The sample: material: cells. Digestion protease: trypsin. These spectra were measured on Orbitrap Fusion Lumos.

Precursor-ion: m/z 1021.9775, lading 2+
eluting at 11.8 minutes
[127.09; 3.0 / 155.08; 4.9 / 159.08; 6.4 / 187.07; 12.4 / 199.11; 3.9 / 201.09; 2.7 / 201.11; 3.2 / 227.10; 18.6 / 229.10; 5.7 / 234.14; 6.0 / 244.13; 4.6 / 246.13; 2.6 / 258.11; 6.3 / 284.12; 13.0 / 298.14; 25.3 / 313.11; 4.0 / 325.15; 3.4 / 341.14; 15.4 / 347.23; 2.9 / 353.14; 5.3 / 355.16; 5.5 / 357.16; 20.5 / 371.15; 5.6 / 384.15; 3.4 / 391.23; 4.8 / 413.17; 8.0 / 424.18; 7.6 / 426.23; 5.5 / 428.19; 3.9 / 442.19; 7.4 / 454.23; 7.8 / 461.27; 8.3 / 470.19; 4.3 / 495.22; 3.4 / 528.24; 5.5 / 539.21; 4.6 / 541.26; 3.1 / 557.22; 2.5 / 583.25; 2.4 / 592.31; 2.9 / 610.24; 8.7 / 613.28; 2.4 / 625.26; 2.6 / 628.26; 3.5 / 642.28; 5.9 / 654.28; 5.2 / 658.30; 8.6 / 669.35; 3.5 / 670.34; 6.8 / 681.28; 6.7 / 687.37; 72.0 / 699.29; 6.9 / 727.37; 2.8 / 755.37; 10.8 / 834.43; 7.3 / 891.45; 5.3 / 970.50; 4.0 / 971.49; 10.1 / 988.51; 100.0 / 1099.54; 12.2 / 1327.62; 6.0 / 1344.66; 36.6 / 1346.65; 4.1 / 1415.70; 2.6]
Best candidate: DAASGPEAPMQPGFPENLSK
P(correct): 0.99
Next best: none
Mods: none | Elemental formula: C88H135N23O31S | Calculated mass: 2041.9415 Da | Bonds covered: 11 of 19 | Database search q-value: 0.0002
Assignments: 234.14 y2 | 347.23 y3 | 461.27 y4 | 687.37 y6 | 834.43 y7 | 891.45 y8 | 988.51 y9 | 1344.66 y12 | 1415.70 y13 | 187.07 b2 | 258.11 b3 | 628.26 b7 | 699.29 b8 | 669.35 y6-H2O | 670.34 y6-NH3 | 970.50 y9-H2O | 971.49 y9-NH3 | 1099.54 y10-NH3 | 1327.62 y12-NH3 | 384.15 b5-H2O | 610.24 b7-H2O | 681.28 b8-H2O | 159.08 a2 | 127.09 GP-CO internal | 155.08 GP internal | 199.11 PE-CO internal | 201.09 EA internal | 201.11 PM-CO internal | 227.10 PE internal | 229.10 PM internal | 284.12 GPE internal | 298.14 PEA internal | 341.14 PEN internal | 355.16 GPEA internal | 357.16 PMQ internal | 371.15 SGPE internal | 454.23 PENL internal | 528.24 PGFPE internal | 541.26 PENLS internal | 642.28 PGFPEN internal | 658.30 PMQPGF internal